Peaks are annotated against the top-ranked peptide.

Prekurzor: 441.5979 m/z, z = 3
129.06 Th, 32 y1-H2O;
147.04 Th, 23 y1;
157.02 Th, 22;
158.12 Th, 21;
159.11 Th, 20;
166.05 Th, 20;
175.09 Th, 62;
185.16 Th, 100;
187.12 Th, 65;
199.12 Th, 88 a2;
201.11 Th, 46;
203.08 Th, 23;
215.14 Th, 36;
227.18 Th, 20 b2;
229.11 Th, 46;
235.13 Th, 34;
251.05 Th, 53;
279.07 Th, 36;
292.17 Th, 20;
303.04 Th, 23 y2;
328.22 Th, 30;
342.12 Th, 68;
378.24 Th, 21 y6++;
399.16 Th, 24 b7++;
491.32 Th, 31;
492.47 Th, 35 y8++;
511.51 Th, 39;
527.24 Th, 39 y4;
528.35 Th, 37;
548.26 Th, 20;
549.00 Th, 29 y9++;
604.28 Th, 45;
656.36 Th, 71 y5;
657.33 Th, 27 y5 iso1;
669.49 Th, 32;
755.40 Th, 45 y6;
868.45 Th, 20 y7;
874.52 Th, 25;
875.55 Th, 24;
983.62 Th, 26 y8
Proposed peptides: {"ILLDLVESHRK": "secure"}
Calculated monoisotopic mass: 1321.7718 Da
Bond coverage: 8 of 10
Taxon: Mycolicibacterium smegmatis
Neutral mass: 1321.772 Da

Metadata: Species sampled: Mycolicibacterium smegmatis. Sample details: material: whole cells; medium: Middlebrook 7H9; time: mid-exponential phase (OD600 0.8); genotype: nagA deletion mutant. Digest: trypsin. Tandem mass spectra were obtained on Orbitrap Fusion. Fragment m/z values are accurate only to about 0.5.